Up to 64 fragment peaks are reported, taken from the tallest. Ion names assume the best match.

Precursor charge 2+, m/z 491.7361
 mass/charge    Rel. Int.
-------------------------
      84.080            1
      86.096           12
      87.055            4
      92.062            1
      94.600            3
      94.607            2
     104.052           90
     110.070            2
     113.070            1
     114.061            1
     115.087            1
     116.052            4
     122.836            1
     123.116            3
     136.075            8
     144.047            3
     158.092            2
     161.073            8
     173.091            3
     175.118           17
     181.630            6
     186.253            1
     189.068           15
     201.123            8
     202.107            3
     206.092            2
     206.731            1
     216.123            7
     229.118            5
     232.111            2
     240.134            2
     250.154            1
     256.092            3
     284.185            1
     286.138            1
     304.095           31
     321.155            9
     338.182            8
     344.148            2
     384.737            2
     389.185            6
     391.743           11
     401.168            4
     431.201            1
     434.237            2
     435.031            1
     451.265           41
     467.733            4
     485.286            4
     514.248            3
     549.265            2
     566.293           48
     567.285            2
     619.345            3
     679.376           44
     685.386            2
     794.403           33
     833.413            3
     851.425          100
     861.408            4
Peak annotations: y1+ +R (175.118) | y2+ +Y (338.182) | y3+ +L (451.265) | y4+ +D (566.293) | y5+ +I (679.376) | y6+ +D (794.403) | y7+ +G (851.425) | b2+ +MG (189.068) | b3+ +D (304.095) | y1-NH3+ (158.092) | y2-NH3+ (321.155) | y3-NH3+ (434.237) | y4-NH3+ (549.265) | y7-H2O+ (833.413) | a2+ (161.073) | int DI-CO (201.123) | int DI (229.118) | int GDI (286.138) | int GDID (401.168) | immonium L/I (86.096) | immonium M (104.052) | immonium Y (136.075)
Proposed peptide: MGDIDLYR
Estimated confidence: 0.99
Modified residues: none | Chemical formula: C42H67N11O14S | Precursor error: -1.3 ppm | Intensity explained: 83% | Neutral mass: 981.458 Da | Stretches of unproven order: none

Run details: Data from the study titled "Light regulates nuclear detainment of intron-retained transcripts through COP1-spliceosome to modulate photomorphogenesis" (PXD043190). Sample: Arabidopsis thaliana. Sample details: genotype: DCS3 overexpression (HA tag); treatment: immunoprecipitation bait DCS3 (HA tag). The proteins had been digested by trypsin. MS instrument: Orbitrap Fusion | fragmentation: HCD.